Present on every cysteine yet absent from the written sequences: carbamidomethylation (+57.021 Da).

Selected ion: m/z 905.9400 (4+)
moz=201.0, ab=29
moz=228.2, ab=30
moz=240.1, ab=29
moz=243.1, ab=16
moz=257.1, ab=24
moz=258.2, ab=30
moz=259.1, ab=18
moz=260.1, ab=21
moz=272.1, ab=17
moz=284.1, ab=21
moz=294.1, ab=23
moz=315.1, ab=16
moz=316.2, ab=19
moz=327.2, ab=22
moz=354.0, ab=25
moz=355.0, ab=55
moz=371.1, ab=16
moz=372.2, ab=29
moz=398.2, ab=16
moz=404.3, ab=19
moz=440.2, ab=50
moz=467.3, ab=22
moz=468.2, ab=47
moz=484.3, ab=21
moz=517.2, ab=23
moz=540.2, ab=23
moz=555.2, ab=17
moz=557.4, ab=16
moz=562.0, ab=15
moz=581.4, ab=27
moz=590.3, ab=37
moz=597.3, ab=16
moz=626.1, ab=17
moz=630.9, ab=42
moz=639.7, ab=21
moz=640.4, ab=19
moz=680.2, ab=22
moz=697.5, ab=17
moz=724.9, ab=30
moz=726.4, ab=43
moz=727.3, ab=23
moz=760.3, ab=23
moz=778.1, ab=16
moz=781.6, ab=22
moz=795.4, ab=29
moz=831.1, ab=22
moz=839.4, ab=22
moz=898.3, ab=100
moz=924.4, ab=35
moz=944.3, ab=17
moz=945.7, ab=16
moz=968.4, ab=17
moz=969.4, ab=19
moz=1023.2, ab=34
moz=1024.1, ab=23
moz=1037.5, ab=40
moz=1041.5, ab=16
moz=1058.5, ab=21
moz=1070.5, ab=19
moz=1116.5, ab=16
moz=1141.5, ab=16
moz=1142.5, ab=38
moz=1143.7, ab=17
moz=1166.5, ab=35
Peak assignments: 294.1 [y(2) +FK], 1070.5 [y(9)], 1141.5 [y(10) +A], 272.1 [b(2) +RD], 484.3 [b(4) +IV], 597.3 [b(5) +L], 726.4 [b(6) +E], 839.4 [b(7) +L], 968.4 [b(8) +E], 1058.5 [b(18)^2], 467.3 [b(4)-NH3], 727.3 [b(6) isotope]
Best match: RDIVLELEEM(ox)GFEIEASHHEVAPGQHEIDFK (good)
PTMs: oxidation on M10
Monoisotopic mass: 3619.7253 Da
Explained intensity: 16%
Bond coverage: 10 of 30
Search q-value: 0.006
Protein: Glutamine synthetase (glnA, P12425)
Species: Bacillus subtilis

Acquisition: The sample was sourced from Bacillus subtilis subsp. subtilis NCIB 3610 = ATCC 6051 = DSM 10. Conditions of this sample: strain: NCIB 3610; material: pellicle biofilm cells; time: 32 h. The proteins were cleaved with trypsin. Tandem mass spectra were obtained by HCD. Low-resolution MS/MS; allow 0.5 m/z on fragment masses.